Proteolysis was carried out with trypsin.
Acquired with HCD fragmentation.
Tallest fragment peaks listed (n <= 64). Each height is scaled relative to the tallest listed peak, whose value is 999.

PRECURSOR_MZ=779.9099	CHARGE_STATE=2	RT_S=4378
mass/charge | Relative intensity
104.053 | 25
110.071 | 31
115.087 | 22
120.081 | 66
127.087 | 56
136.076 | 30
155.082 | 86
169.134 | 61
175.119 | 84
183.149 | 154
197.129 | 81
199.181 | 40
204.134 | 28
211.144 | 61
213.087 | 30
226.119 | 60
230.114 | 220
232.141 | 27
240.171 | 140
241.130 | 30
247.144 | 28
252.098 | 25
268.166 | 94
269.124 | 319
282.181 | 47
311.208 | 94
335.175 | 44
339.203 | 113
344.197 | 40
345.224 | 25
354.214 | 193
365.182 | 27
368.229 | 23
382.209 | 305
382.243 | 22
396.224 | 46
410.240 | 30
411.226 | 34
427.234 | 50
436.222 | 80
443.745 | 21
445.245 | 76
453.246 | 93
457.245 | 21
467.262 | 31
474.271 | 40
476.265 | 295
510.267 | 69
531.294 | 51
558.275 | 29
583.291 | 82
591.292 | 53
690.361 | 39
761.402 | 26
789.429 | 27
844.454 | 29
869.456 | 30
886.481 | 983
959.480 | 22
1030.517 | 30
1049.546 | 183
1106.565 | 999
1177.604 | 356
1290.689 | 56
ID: [Carbamyl]-AGPLAGYPVVDMGIR (moderate)
Measured neutral mass: 1557.805 Da
Peak annotations: [(104.053, "immonium M"), (127.087, "int(GP-CO)"), (136.076, "immonium Y"), (155.082, "int(GP)"), (169.134, "int(PV-CO)"), (175.119, "y1"), (183.149, "int(PL-CO)"), (197.129, "int(PV)"), (211.144, "int(PL)"), (241.130, "a3"), (268.166, "int(GPL)"), (269.124, "b3"), (282.181, "int(PLA)"), (339.203, "int(GPLA)"), (345.224, "y3"), (354.214, "a4"), (382.209, "b4"), (411.226, "int(PVVD)"), (443.745, "y8++"), (453.246, "b5"), (476.265, "y4"), (510.267, "b6"), (591.292, "y5"), (690.361, "y6"), (789.429, "y7"), (869.456, "b9"), (886.481, "y8"), (1049.546, "y9"), (1106.565, "y10"), (1177.604, "y11"), (1290.689, "y12")]